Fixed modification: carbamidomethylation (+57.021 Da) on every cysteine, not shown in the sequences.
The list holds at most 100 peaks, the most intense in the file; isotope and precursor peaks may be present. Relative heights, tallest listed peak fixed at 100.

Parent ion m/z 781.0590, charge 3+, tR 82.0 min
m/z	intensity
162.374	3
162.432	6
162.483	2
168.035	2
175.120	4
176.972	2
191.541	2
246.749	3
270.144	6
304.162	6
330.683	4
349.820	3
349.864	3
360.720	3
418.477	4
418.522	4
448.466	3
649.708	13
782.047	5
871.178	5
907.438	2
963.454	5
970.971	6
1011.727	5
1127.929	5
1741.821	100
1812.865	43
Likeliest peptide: SVTIQAPGEPLLDAESTRGDER (confidence 60%)
Fragment ions:
ion	m/z
y1	175.120
b3-H2O	270.144
y2	304.162
y18++	970.971
y16	1741.821
y17	1812.865

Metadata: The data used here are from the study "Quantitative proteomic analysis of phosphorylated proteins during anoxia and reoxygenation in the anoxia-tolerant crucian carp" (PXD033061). Sample organism: Carassius carassius. Recorded for this sample: material: brain; extract: phosphopeptides (TiO2 enrichment). Protease: trypsin. Instrument = Q Exactive.